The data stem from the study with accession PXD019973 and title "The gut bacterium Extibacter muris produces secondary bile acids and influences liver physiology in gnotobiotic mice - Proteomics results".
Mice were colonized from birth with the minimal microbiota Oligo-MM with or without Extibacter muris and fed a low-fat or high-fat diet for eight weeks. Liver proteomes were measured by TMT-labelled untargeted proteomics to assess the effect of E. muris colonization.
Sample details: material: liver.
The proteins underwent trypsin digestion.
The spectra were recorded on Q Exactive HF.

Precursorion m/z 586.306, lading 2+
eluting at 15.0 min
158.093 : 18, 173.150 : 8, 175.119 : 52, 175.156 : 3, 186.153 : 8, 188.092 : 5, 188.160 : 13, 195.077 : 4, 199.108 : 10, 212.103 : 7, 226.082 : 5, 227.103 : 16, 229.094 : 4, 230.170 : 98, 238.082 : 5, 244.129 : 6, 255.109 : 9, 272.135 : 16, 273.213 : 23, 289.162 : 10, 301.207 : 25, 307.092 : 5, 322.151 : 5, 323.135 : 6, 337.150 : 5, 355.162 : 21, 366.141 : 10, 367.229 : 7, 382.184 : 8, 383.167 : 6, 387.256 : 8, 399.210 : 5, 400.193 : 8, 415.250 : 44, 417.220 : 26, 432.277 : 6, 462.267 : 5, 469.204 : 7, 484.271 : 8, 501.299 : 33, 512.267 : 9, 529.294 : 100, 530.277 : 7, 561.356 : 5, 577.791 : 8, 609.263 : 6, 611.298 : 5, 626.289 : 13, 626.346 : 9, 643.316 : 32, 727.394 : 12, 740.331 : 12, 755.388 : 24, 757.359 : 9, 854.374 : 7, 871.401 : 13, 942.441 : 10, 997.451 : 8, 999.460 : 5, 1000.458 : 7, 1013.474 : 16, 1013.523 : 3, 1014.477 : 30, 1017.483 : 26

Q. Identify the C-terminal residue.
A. Arginine, written R.

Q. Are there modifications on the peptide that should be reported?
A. Yes. Modification entry: a TMT 6/10/11-plex tag on the N-terminus.

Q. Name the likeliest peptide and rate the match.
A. (+229.16)-ANNPEQNR
Estimated probability: 99%

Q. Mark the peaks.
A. y_1+ (175.119), y_2+ (289.162), y_3+ (417.220), y_5+ (643.316), y_6+ (757.359), y_7+ (871.401), b_1+ (301.207), b_2+ (415.250), b_3+ (529.294), b_4+ (626.346), b_5+ (755.388), y_1-NH3+ (158.093), y_2-NH3+ (272.135), y_3-H2O+ (399.210), y_3-NH3+ (400.193), y_5-NH3+ (626.289), y_6-NH3+ (740.331), y_7-NH3+ (854.374), b_3-NH3+ (512.267), a_1+ (273.213), a_2+ (387.256), a_3+ (501.299), a_5+ (727.394), p-NH3++ (577.791), int PE-CO (199.108), int NP (212.103), int PE (227.103), int NN (229.094), int PEQ-H2O (337.150), int PEQ (355.162), int NPEQ (469.204), whole tag (230.170)

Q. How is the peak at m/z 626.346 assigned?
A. m/z 626.346, ion b_4+, the first 4 residues (ANNP), charge 1+.

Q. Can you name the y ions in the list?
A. y1, y2, y3, y5, y6 and y7.

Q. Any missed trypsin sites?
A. It has none.